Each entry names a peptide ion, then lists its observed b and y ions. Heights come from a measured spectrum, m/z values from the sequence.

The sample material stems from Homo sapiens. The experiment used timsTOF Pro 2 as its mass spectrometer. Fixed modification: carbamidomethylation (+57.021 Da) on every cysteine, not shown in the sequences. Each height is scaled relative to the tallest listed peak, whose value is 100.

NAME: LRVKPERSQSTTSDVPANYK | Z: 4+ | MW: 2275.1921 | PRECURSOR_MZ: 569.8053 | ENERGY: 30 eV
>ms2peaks
793.418 | 100 b14^2
296.658 | 99 y5^2
495.256 | 90 y4
893.436 | 70 y8
424.219 | 62 y3
691.377 | 60 y6
692.389 | 58 b12^2
592.309 | 51 y5
984.019 | 42 b18^2
994.484 | 37 y9
806.404 | 37 y7

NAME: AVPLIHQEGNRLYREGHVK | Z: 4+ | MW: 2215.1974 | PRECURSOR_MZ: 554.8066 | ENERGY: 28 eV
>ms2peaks
569.304 | 100 y5
729.384 | 78 y12^2
918.485 | 75 y15^2
664.863 | 65 y11^2
917.490 | 57 b16^2
793.413 | 53 y13^2
824.458 | 51 b14^2
861.943 | 49 y14^2

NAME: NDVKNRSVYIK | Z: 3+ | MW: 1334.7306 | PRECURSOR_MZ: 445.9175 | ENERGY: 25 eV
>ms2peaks
440.256 | 100 y7^2
538.778 | 53 b9^2
504.303 | 51 y8^2
611.351 | 46 y10^2
553.838 | 43 y9^2
423.260 | 36 y3
457.246 | 34 b8^2
260.197 | 32 y2
609.361 | 21 y5
457.241 | 20 b4
879.505 | 20 y7
1076.548 | 19 b9
913.485 | 17 b8

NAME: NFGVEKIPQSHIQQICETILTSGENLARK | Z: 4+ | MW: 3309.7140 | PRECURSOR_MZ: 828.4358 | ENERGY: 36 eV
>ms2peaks
675.862 | 100 b12^2
787.442 | 91 y7
488.265 | 77 y9^2
981.010 | 74 y17^2
487.335 | 66 y4
544.807 | 60 y10^2
1013.541 | 55 b9
739.891 | 55 b13^2
1112.065 | 55 b19^2
319.140 | 54 b3
262.119 | 53 b2
1168.607 | 50 b20^2
860.462 | 47 b15^2
418.208 | 42 b4
547.251 | 42 b5
730.421 | 42 y6
1237.632 | 42 b11
1004.999 | 41 b17^2
1055.523 | 32 b18^2
437.741 | 31 y8^2
1262.647 | 31 b22^2
675.346 | 30 b6
975.522 | 28 y9
852.951 | 27 y15^2
374.251 | 26 y3
1088.606 | 26 y10
874.474 | 25 y8
788.430 | 22 b7
601.378 | 17 y5
1100.573 | 13 b10

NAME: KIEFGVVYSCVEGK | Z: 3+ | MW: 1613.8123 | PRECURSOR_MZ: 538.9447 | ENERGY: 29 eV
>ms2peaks
842.371 | 100 y7
679.308 | 96 y6
773.456 | 70 b7
674.387 | 62 b6
1244.598 | 38 y11
592.276 | 31 y5

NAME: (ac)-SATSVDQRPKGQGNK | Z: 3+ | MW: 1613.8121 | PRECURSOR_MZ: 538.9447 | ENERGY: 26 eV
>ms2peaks
564.299 | 100 y10^2
649.328 | 84 b12^2
657.350 | 79 y12^2
506.786 | 74 y9^2
743.392 | 58 y14^2
728.405 | 54 y7
734.861 | 54 b14^2
707.873 | 54 y13^2

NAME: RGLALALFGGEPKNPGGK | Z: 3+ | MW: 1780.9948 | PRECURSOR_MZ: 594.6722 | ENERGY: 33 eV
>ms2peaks
582.372 | 100 b6
695.456 | 88 b7
349.203 | 64 y7^2
697.399 | 47 y7
511.335 | 40 b5
470.746 | 34 y10^2
358.208 | 34 y4
472.251 | 32 y5
940.485 | 29 y10
398.251 | 24 b4
348.232 | 22 b7^2
1085.610 | 22 b11
956.568 | 20 b10
543.309 | 19 b11^2
1087.553 | 18 y11
712.904 | 18 b14^2
544.280 | 17 y11^2
818.452 | 16 b17^2
883.463 | 15 y9
842.525 | 14 b8
450.277 | 13 b9^2
600.822 | 12 y12^2
655.883 | 11 b13^2
789.941 | 11 b16^2
826.442 | 10 y8
478.787 | 10 b10^2
899.546 | 10 b9
291.690 | 9 b6^2
327.214 | 9 b3
421.766 | 9 b8^2
784.943 | 8 y16^2
1182.663 | 8 b12
1200.637 | 8 y12
442.235 | 7 y9^2
636.341 | 7 y13^2
1271.674 | 5 y13
600.346 | 5 y6
261.156 | 2 y3
1578.875 | 1 b16

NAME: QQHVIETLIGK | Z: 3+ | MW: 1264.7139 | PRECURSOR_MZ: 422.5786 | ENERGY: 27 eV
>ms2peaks
531.350 | 100 y5
394.183 | 98 b3
317.218 | 94 y3
430.302 | 71 y4
660.393 | 60 y6
493.252 | 56 b4
204.134 | 53 y2
505.306 | 50 y9^2
949.510 | 28 b8
418.717 | 26 b7^2
773.477 | 26 y7
475.259 | 25 b8^2
836.426 | 24 b7
560.311 | 20 b10^2
606.336 | 17 b5
735.378 | 14 b6
1009.604 | 14 y9
872.545 | 14 y8

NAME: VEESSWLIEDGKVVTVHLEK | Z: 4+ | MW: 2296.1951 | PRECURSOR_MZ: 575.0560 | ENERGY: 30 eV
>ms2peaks
733.914 | 100 y13^2
790.456 | 89 y14^2
677.372 | 74 y12^2
726.414 | 45 y6
526.298 | 39 y4
924.551 | 30 y8
555.338 | 29 y10^2
927.012 | 27 y16^2
358.161 | 26 b3
825.483 | 26 y7
229.118 | 24 b2
413.245 | 24 y7^2
970.528 | 23 y17^2
389.239 | 22 y3
1035.049 | 21 y18^2
462.779 | 20 y8^2
883.496 | 19 y15^2
1353.737 | 19 y12
718.304 | 18 b6
831.388 | 17 b7
625.367 | 17 y5
526.827 | 16 y9^2
612.851 | 16 y11^2
1224.695 | 16 y11
276.155 | 15 y2
736.867 | 14 b13^2
886.459 | 14 b16^2
1052.646 | 11 y9
944.472 | 11 b8
532.225 | 8 b5
1245.563 | 6 b11
1109.668 | 2 y10
445.193 | 2 b4
1188.542 | 2 b10

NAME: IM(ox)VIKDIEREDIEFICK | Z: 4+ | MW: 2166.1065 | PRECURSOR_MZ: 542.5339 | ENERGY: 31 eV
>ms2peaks
679.853 | 100 b11^2
420.228 | 89 y3
783.877 | 78 y12^2
716.401 | 59 b6
904.467 | 55 y14^2
847.925 | 54 y13^2
567.296 | 53 y4
669.822 | 53 y10^2
307.143 | 52 y2
473.279 | 47 b4
360.195 | 39 b3
874.450 | 39 b14^2
261.127 | 36 b2
1243.672 | 36 b10
736.395 | 35 b12^2
726.364 | 32 y11^2
800.916 | 30 b13^2
696.339 | 25 y5
809.423 | 23 y6
622.339 | 11 b10^2

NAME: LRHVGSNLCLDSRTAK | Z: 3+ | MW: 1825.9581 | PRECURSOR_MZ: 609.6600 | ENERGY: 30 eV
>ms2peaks
382.712 | 100 b7^2
589.303 | 99 y10^2
475.740 | 71 y8^2
519.269 | 70 b9^2
439.254 | 63 b8^2
710.864 | 53 y13^2
632.819 | 48 y11^2
506.320 | 46 b4
677.358 | 44 y6
562.331 | 43 y5
1037.531 | 43 b9
790.442 | 38 y7
407.251 | 35 b3
950.472 | 34 y8
877.500 | 31 b8
1265.642 | 30 b11
764.416 | 28 b7
633.325 | 8 b11^2
1177.599 | 6 y10
1063.556 | 5 y9

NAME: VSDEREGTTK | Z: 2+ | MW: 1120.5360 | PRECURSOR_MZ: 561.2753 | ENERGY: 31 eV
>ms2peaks
535.272 | 100 y5
820.416 | 84 y7
1022.475 | 48 y9
431.177 | 43 b4
587.278 | 43 b5
691.373 | 38 y6
716.321 | 36 b6
975.438 | 28 b9

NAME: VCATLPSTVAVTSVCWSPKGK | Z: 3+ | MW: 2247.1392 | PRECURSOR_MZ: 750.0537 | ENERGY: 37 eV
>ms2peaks
432.191 | 100 b4
852.443 | 79 y16^2
862.424 | 62 y7
908.985 | 60 y17^2
959.509 | 53 y18^2
431.716 | 49 y7^2
260.106 | 49 b2
516.314 | 48 y5
995.027 | 48 y19^2
709.877 | 48 y13^2
760.401 | 46 y14^2
660.342 | 45 y12^2
331.143 | 44 b3
803.917 | 41 y15^2
429.282 | 40 y4
624.824 | 37 y11^2
575.290 | 35 y10^2
1075.043 | 33 y20^2
1048.524 | 32 y9
1418.746 | 31 y13
1000.513 | 30 b10
929.476 | 28 b9
1149.572 | 28 y10
1319.678 | 23 y12
961.492 | 22 y8
702.393 | 19 y6
830.408 | 15 b8
545.275 | 14 b5
1248.641 | 13 y11
642.328 | 9 b6